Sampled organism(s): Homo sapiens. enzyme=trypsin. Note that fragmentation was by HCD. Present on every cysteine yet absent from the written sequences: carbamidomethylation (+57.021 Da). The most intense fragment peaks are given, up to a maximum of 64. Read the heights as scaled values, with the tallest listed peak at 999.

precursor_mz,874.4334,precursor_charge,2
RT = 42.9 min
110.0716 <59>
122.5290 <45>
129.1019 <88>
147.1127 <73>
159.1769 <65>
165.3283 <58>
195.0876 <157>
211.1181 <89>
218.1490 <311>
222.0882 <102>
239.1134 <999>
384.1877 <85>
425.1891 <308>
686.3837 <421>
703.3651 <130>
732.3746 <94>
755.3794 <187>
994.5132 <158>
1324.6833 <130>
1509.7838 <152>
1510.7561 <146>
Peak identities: y1 147.1127; y2 218.1490; y7 703.3651; y9 994.5132; y13 1509.7838; y13²⁺ 755.3794; b2 239.1134; b3 425.1891; y1-H2O 129.1019; a2 211.1181; Imm-H 110.0716
Sequence: THWTLDKYGIQ[Deamidated]ADAK
Confidence in the match: 0.90
Molecular formula: C79H118N20O25; Precursor error: -3.1 ppm; Share of listed intensity explained: 66%; Bond coverage: 6 of 14; From protein: Fermitin family homolog 2 (FERMT2, Q96AC1); Residues: 75-89; Order taken from the database: T1-H2, T4-D6, K7-Y8, G9-D13